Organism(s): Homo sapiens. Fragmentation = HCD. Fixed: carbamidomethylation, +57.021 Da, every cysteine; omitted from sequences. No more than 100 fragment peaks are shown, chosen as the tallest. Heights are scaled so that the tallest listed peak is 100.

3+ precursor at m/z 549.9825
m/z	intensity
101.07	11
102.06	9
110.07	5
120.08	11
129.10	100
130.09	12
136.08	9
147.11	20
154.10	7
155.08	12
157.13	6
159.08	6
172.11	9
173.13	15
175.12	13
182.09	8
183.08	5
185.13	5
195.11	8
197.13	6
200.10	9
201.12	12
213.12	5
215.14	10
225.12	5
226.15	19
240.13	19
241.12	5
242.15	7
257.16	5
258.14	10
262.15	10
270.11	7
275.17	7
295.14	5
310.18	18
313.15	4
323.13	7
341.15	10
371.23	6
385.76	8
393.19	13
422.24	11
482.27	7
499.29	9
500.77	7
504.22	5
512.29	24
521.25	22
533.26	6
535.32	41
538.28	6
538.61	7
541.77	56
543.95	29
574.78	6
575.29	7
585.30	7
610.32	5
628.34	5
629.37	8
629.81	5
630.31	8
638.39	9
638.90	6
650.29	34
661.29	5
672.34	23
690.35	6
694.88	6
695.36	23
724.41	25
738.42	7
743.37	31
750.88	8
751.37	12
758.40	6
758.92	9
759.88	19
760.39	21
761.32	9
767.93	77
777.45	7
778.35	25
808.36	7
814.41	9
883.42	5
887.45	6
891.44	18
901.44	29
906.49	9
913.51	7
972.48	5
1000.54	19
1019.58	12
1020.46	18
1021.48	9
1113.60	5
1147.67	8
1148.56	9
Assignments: 102.06 Imm-E, 129.10 y1-H2O, 130.09 y1-NH3, 136.08 Imm-Y, 147.11 y1, 173.13 a2, 201.12 b2, 240.13 b3-H2O, 258.14 b3, 310.18 y2, 371.23 int(KLE), 500.77 b9²⁺, 512.29 y13³⁺, 535.32 y4, 629.37 b6, 638.39 y10²⁺, 724.41 y12²⁺, 758.92 y13-H2O²⁺, 767.93 y13²⁺, 777.45 y6, 906.49 y7, 1000.54 b9, 1019.58 y8, 1113.60 b10, 1147.67 y9
Possible sequences:
* ISGDKKLEEIPKYK - 99%
Elemental formula: C75H126N18O23; Mass error: +0.8 ppm; Share of listed intensity explained: 38%; Bond coverage: 12 of 13; Species: Homo sapiens; Order not fixed by the main ion series: P11-K12